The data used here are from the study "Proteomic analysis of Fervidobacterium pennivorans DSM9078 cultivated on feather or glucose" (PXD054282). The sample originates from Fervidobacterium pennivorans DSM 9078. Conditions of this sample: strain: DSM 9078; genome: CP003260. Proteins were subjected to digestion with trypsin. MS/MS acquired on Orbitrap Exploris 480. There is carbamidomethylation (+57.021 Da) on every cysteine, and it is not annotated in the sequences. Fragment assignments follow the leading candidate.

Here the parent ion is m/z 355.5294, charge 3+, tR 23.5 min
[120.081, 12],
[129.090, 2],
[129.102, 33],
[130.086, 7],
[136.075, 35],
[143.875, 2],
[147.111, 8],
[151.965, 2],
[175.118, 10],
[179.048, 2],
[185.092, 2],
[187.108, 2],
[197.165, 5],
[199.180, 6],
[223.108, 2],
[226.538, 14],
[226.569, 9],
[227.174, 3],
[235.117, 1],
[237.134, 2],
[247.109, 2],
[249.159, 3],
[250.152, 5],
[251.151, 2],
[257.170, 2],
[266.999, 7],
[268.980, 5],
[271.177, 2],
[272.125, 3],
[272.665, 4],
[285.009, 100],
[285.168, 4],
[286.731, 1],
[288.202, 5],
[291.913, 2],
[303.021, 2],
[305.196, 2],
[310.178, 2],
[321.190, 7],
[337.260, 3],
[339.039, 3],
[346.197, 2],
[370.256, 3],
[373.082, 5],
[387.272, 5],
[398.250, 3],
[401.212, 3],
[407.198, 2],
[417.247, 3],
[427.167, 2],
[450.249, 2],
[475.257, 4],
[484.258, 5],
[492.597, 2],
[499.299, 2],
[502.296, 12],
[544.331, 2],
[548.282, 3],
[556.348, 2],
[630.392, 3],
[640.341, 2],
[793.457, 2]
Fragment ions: y1 +R 175.118; y2 +I 288.202; y3 +V 387.272; y4 +D 502.296; y5 +K 630.392; y6 +Y 793.457; y8 2+ +SS 484.258; b2 +PS 185.092; b3 +S 272.125; y2-NH3 271.177; y8-H2O 2+ 475.257; Y immonium 136.075
Candidate: PSSYKDVIR, 0.99
Modified residues: none
Elemental formula: C47H77N13O15
Explained intensity: 22%
Bonds covered: 8 of 8
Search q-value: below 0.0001
Source protein: ABC-type dipeptide transport system, periplasmic component (Ferpe_1837, H9UEE5)
Location: 135-143
Measured neutral mass: 1063.566 Da
Termini: one end was not made by the enzyme